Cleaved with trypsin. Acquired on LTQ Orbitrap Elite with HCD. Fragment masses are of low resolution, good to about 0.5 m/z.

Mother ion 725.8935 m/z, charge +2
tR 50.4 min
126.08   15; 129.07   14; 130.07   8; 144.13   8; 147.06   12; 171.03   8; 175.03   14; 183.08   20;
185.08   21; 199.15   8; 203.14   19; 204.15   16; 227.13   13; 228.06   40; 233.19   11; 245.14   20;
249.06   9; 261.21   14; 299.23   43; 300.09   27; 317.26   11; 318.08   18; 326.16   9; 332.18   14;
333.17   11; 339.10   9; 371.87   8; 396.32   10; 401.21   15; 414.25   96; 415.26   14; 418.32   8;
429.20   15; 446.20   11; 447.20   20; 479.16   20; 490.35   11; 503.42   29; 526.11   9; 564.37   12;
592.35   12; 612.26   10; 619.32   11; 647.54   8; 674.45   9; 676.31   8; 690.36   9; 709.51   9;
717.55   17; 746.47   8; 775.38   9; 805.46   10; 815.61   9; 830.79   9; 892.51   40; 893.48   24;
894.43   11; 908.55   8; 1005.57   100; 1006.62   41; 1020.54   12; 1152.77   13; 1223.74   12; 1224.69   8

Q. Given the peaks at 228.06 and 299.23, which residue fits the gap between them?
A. The step is 71.17; alanine (A) has residue mass 71.04 and matches it.

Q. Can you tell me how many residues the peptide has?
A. Number of residues: 13.

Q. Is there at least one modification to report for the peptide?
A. No, there is none to report.

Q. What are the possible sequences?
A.
#1 LNAFISSVEETLK (near certain)

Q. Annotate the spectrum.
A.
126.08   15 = ?; 129.07   14 = y(1)-H2O; 130.07   8 = ?; 144.13   8 = ?; 147.06   12 = y(1); 171.03   8 = ?; 175.03   14 = ?; 183.08   20 = ?;
185.08   21 = ?; 199.15   8 = ?; 203.14   19 = ?; 204.15   16 = ?; 227.13   13 = ?; 228.06   40 = b(2); 233.19   11 = ?; 245.14   20 = ?;
249.06   9 = ?; 261.21   14 = ?; 299.23   43 = b(3); 300.09   27 = ?; 317.26   11 = ?; 318.08   18 = ?; 326.16   9 = ?; 332.18   14 = ?;
333.17   11 = ?; 339.10   9 = ?; 371.87   8 = ?; 396.32   10 = ?; 401.21   15 = ?; 414.25   96 = ?; 415.26   14 = ?; 418.32   8 = a(4);
429.20   15 = b(4)-NH3; 446.20   11 = b(4); 447.20   20 = ?; 479.16   20 = ?; 490.35   11 = y(4); 503.42   29 = y(9)(2+); 526.11   9 = ?; 564.37   12 = ?;
592.35   12 = ?; 612.26   10 = ?; 619.32   11 = y(5); 647.54   8 = ?; 674.45   9 = ?; 676.31   8 = ?; 690.36   9 = ?; 709.51   9 = ?;
717.55   17 = ?; 746.47   8 = ?; 775.38   9 = ?; 805.46   10 = y(7); 815.61   9 = ?; 830.79   9 = ?; 892.51   40 = y(8); 893.48   24 = y(8)+i;
894.43   11 = ?; 908.55   8 = ?; 1005.57   100 = y(9); 1006.62   41 = y(9)+i; 1020.54   12 = ?; 1152.77   13 = y(10); 1223.74   12 = y(11); 1224.69   8 = y(11)+i